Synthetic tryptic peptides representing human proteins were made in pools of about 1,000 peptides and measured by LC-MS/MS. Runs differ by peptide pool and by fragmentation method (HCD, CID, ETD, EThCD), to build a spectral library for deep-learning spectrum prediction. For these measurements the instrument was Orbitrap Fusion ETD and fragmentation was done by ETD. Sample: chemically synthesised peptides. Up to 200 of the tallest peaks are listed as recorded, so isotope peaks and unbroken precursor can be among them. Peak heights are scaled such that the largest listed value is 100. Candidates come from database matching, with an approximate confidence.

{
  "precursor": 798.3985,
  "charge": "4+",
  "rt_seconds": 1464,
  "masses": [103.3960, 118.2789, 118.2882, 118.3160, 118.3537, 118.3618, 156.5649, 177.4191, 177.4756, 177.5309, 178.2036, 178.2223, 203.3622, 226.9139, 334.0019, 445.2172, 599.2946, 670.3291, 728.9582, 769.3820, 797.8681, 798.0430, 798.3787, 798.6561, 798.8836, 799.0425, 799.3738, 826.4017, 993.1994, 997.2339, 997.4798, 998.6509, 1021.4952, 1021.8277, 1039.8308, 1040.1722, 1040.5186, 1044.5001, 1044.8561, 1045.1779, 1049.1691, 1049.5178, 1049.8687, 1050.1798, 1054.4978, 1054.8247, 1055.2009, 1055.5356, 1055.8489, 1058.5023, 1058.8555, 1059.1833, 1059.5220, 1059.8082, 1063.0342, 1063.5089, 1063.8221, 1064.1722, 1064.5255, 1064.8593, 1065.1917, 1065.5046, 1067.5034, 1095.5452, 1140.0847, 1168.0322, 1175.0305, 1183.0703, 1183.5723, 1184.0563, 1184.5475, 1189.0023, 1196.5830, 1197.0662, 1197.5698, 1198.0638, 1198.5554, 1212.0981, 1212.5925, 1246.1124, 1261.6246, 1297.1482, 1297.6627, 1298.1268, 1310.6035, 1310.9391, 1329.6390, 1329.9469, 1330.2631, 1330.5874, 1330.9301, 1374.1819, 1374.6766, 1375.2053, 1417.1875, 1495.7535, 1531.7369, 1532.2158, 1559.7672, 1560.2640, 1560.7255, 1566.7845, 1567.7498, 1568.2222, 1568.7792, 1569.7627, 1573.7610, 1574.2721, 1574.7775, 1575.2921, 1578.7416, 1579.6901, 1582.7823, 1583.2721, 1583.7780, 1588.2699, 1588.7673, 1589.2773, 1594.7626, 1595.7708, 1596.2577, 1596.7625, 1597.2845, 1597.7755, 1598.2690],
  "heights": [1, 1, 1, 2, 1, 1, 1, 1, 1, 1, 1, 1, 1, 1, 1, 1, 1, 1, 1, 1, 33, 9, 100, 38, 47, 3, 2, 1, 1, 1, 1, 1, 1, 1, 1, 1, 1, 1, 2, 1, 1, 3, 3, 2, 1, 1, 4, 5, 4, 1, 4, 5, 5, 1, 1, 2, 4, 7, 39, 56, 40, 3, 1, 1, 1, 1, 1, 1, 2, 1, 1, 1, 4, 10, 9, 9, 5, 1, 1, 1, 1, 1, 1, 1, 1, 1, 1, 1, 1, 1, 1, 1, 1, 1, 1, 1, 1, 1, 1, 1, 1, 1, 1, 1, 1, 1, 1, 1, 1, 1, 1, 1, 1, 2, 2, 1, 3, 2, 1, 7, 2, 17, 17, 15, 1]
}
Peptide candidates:
#1 GERGLDGFPGKPGDTGQQGRPGPSGVAGPQGEK [90%]
Molecular formula: C134H212N44O47; Monoisotopic mass: 3189.5552 Da; Precursor error: +3.1 ppm; Backbone bonds with an ion: 8 of 32; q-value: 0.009; Measured neutral mass: 3189.565 Da; Order not shown by the fragments: E2-P21, G22-P23, G28-P29, Q30-K33
Assigned peaks:
ion	m/z
z4	445.2172
z6	599.2946
z7	670.3291
z8	769.3820
z9	826.4017
z32 3+	1039.8308
z32 3+ isotope	1040.1722
z12	1067.5034
c23 2+	1140.0847
c25 2+	1212.0981
c25 2+ isotope	1212.5925
c26 2+	1261.6246
c27 2+	1297.1482
c29 2+	1374.1819
c29 2+ isotope	1374.6766